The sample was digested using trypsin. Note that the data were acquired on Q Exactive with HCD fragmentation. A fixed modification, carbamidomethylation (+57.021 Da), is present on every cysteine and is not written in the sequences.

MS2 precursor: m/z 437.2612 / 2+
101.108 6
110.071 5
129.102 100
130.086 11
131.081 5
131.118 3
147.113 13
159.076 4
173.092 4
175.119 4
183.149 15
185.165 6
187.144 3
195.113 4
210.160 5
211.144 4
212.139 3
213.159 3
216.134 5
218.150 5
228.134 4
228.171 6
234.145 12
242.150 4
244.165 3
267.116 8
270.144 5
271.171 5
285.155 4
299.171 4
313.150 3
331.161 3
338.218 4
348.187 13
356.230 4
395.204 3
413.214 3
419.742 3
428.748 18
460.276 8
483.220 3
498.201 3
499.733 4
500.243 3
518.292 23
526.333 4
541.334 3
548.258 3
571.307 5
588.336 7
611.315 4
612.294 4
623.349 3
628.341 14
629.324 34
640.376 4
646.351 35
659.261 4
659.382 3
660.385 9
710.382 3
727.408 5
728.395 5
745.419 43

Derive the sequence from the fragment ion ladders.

A neutral mass of 872.508 Da follows from the precursor at m/z 437.2612 with charge 2+.

y series read C-terminus first; origin at water plus a proton (19.018):
y1 147.113: +128.095 = K
y2 234.145: +87.032 = S
y3 348.187: +114.042 = N
y5 518.292: +170.105 = tentatively A + V, or G + L/I, order unknown
y6 646.351: +128.059 = Q
y7 745.419: +99.068 = V
Intact peptide (MH+) less the final y ion: 128.10 = K

From the N-terminus, the b series, with one proton (1.007) as its origin:
b2 228.171: +227.164 = tentatively K + V, order unknown
b3 356.230: +128.059 = Q
b5 526.333: +170.103 = tentatively A + V, or G + L/I, order unknown
b6 640.376: +114.043 = N
b7 727.408: +87.032 = S
(MH+ - H2O) less the final b ion: 128.10 = K

Putting the steps together: KVQ<gap 170.103>NSK. This is not a full sequence.

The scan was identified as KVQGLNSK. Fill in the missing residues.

The gap of 170.103 is GL, calculated 170.106.
The whole peptide comes to 872.508 Da, against 872.508 measured.

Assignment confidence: confident, 99%
Interpreted peaks: 101.11 a_1; 129.10 y_1-H2O; 130.09 y_1-NH3; 147.11 y_1; 210.16 b_2-H2O; 211.14 b_2-NH3; 216.13 y_2-H2O; 228.13 internal VQ; 228.17 b_2; 234.15 y_2; 285.16 internal VQG; 299.17 internal QGL; 331.16 y_3-NH3; 338.22 b_3-H2O; 348.19 y_3; 356.23 b_3; 413.21 internal QGLN; 428.75 precursor-NH3^2; 518.29 y_5; 526.33 b_5; 623.35 b_6-NH3; 628.34 y_6-H2O; 629.32 y_6-NH3; 640.38 b_6; 646.35 y_6; 710.38 b_7-NH3; 727.41 b_7; 728.40 y_7-NH3; 745.42 y_7